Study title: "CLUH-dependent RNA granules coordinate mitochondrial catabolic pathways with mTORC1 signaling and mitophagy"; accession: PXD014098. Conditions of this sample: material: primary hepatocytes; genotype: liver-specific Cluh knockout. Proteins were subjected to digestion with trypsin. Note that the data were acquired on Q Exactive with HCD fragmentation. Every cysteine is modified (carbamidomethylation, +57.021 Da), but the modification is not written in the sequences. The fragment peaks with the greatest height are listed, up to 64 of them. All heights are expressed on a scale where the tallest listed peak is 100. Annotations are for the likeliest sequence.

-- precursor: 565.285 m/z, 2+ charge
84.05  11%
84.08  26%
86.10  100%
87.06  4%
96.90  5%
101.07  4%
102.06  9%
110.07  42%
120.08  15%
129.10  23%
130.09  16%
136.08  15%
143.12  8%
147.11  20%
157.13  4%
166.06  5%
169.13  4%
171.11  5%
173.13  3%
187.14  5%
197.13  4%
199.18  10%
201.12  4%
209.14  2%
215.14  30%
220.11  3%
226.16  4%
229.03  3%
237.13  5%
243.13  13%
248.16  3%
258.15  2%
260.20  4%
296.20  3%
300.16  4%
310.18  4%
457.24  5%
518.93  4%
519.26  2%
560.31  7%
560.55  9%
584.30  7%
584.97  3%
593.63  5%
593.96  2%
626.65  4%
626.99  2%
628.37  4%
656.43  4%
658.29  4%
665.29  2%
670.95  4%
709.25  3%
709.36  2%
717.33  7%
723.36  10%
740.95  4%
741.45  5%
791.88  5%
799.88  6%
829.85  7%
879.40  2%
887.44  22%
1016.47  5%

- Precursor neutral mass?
  Taking the proton mass 1.00728 off the m/z and then multiplying by 2 gives 1128.555 Da.

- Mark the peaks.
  {"147.11": "y1+ +K", "310.18": "y2+ +Y", "457.24": "y3+ +F", "717.33": "y5+ +ME", "887.44": "y7+ +GL", "243.13": "b2+ +LE", "300.16": "b3+ +G", "129.10": "y1-H2O+", "130.09": "y1-NH3+", "215.14": "a2+", "143.12": "internal GL-CO", "171.11": "internal GL", "84.05": "imm(E-H2O)", "84.08": "imm(K-NH3)", "86.10": "imm(L/I)", "102.06": "imm(E)", "120.08": "imm(F)", "136.08": "imm(Y)"}

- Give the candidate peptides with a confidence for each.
  LEGLMEFYK
Estimated confidence: almost certain

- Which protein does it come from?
  Apolipoprotein L 9b (Apol9b, Q8C7I4), residues 300 to 308 (not unique: other genes encoding it, 1).

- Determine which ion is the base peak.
  The m/z 86.10 peak is imm(L/I), meaning the immonium ion of leucine or isoleucine.

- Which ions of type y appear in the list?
  y1, y2, y3, y5 and y7.